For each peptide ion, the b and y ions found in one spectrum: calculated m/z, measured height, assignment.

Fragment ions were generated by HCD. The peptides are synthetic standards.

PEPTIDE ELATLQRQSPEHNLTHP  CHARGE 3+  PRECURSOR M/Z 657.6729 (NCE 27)
116.071 <579> y1 / 243.134 <330> b2 / 253.130 <120> y2 / 314.171 <80> b3 / 359.685 <110> y6++ /
472.733 <240> y8++ / 722.358 <210> y12++ / 752.879 <90> b13++ / 778.900 <340> y13++ / 829.424 <539> y14++ /
859.945 <470> b15++ / 864.942 <999> y15++ / 928.474 <689> b16++ / 944.458 <140> y8 / 1027.553 <90> b9

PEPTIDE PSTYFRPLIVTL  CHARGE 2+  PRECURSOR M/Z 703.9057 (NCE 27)
132.102 <80> y1 / 185.092 <200> b2 / 233.150 <999> y2 / 286.140 <80> b3 / 332.218 <130> y3 /
445.302 <10> y4 / 449.203 <40> b4 / 481.758 <210> b8++ / 538.300 <689> b9++ / 587.835 <639> b10++ /
596.271 <20> b5 / 638.358 <380> b11++ / 655.439 <40> y6 / 752.373 <110> b6 / 811.540 <50> y7 /
958.608 <100> y8 / 962.509 <100> b8 / 1075.594 <380> b9 / 1121.672 <80> y9 / 1174.662 <450> b10 /
1222.719 <130> y10 / 1275.710 <40> b11 / 1309.751 <110> y11

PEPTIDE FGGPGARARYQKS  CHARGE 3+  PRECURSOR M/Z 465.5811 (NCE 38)
106.050 <10> y1 / 205.097 <90> b2 / 234.145 <40> y2 / 262.119 <10> b3 / 362.203 <20> y3 /
517.270 <20> b10++ / 518.786 <20> y9++ / 567.312 <100> y10++ / 595.823 <230> y11++ / 624.334 <999> y12++ /
645.347 <10> b12++ / 681.368 <20> y5 / 752.405 <20> y6

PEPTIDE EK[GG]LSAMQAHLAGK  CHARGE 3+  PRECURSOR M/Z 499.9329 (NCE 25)
147.113 <80> y1 / 204.134 <120> y2 / 243.140 <10> b3++ / 263.161 <100> y5++ / 275.171 <150> y3 /
298.679 <70> y6++ / 362.709 <70> y7++ / 372.188 <140> b2 / 387.694 <20> b6++ / 388.255 <150> y4 /
428.229 <180> y8++ / 451.724 <40> b7++ / 463.747 <190> y9++ / 485.272 <80> b3 / 487.242 <10> b8++ /
507.263 <689> y10++ / 525.314 <270> y5 / 555.772 <60> b9++ / 563.805 <999> y11++ / 596.352 <420> y6 /
612.314 <30> b10++ / 643.341 <110> b5 / 647.832 <40> b11++ / 676.343 <100> b12++ / 684.874 <50> y12++ /
724.410 <280> y7 / 774.381 <60> b6 / 855.451 <70> y8 / 926.488 <50> y9 / 973.477 <20> b8 /
1013.520 <40> y10